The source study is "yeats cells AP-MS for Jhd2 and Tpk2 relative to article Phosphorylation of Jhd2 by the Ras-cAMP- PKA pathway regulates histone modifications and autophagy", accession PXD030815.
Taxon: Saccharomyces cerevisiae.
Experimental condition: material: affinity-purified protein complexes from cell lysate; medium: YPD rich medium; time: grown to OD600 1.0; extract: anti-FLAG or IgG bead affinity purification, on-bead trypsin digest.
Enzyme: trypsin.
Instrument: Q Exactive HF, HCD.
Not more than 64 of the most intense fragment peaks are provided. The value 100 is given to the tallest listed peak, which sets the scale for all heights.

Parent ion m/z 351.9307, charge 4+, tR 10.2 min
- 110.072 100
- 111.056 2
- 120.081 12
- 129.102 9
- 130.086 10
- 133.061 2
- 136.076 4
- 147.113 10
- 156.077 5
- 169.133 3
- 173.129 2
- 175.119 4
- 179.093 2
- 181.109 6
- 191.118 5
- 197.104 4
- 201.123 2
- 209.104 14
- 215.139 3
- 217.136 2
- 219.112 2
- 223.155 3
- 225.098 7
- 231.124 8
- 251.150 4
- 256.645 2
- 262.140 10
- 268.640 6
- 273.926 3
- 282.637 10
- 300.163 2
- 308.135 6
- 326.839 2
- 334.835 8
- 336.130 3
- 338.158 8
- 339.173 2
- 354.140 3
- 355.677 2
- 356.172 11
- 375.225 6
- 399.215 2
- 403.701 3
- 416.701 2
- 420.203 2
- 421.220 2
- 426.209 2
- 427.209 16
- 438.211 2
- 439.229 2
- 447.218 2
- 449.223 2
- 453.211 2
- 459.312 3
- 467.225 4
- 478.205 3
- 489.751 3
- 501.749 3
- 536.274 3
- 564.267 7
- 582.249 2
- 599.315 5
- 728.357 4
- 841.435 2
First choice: HAFAHIESHLDK
Conf.: near certain, 99%
Runners-up: none close
Mods: none
Chemical formula: C63H93N19O18
Theoretical neutral mass: 1403.6946 Da
Precursor mass error: -0.6 ppm
Intensity explained: 79%
Bonds covered: 10 of 11
Observed mass: 1403.694 Da
Explained peaks: 147.113: y_1, 262.140: y_2, 375.225: y_3, 256.645: y_4++, 599.315: y_5, 300.163: y_5++, 728.357: y_6, 841.435: y_7, 421.220: y_7++, 489.751: y_8++, 326.839: y_8+++, 209.104: b_2, 356.172: b_3, 427.209: b_4, 564.267: b_5, 282.637: b_5++, 403.701: b_7++, 447.218: b_8++, 420.203: b_11+++, 129.102: y_1-H2O, 130.086: y_1-NH3, 355.677: y_6-H2O++, 338.158: b_3-H2O, 438.211: b_8-H2O++, 181.109: a_2, 399.215: a_4, 536.274: a_5, 191.118: int. AF-CO, 197.104: int. SH-CO, 219.112: int. AF, 223.155: int. HI-CO, 225.098: int. SH, 251.150: int. HI, 336.130: int. ESH-H2O, 354.140: int. ESH, 453.211: int. SHLD, 467.225: int. HIES, 110.072: immonium H, 120.081: immonium F